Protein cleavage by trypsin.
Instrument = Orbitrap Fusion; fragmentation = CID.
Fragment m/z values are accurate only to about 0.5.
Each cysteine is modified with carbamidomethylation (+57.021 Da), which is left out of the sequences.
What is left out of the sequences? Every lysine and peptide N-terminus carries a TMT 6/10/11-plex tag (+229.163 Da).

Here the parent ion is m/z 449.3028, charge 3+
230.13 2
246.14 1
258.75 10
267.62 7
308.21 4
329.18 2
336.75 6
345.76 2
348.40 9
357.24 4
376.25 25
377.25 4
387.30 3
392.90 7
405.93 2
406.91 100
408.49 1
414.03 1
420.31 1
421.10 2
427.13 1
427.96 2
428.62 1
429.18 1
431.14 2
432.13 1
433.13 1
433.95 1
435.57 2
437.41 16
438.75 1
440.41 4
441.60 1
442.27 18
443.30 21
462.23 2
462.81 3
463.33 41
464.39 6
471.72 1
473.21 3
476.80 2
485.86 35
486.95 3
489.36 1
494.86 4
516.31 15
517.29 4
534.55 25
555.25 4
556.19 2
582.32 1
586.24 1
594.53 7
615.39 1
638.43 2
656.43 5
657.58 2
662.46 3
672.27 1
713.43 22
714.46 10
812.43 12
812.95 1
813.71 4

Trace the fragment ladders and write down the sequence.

The uncharged mass of the precursor at m/z 449.3028 (3+) is 1344.887 Da.

Take water plus a proton (19.018) as the start and read the y series from the C-terminus:
y1 376.25: +357.23 = K(+229.16)
y2 463.33: +87.08 = S
y3 534.55: +71.22 = A
Delta mass, final y ion to intact peptide (MH+): 811.34 = a stretch that the mass alone does not identify

b fragments, read from the N-terminus, starting with one proton (1.007):
b? 555.25: +554.24 = a stretch that the mass alone does not identify
b? 656.43: +101.18 = T
b? 713.43: +57.00 = G
b? 812.43: +99.00 = V
Last b ion to MH+ minus water: 515.45 = a stretch that the mass alone does not identify

Together the steps give <gap 554.24>TGVASK, with each open stretch written as its mass.

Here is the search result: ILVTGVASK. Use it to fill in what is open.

[+229.1629]-ILV accounts for the 554.24 gap (calc. 554.399).
Calculated mass 1344.875 Da; observed 1344.887 Da.

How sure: 0.99
Peaks accounted for: [(376.25, "y1"), (463.33, "y2"), (534.55, "y3"), (555.25, "b3"), (656.43, "b4"), (713.43, "b5"), (357.24, "b5++"), (812.43, "b6"), (406.91, "b6++"), (442.27, "b7++"), (485.86, "b8++"), (516.31, "y3-H2O"), (348.40, "b5-H2O++"), (443.30, "parent-H2O+++"), (377.25, "y1 M+1"), (464.39, "y2 M+1"), (556.19, "b3 M+1"), (657.58, "b4 M+1"), (714.46, "b5 M+1")]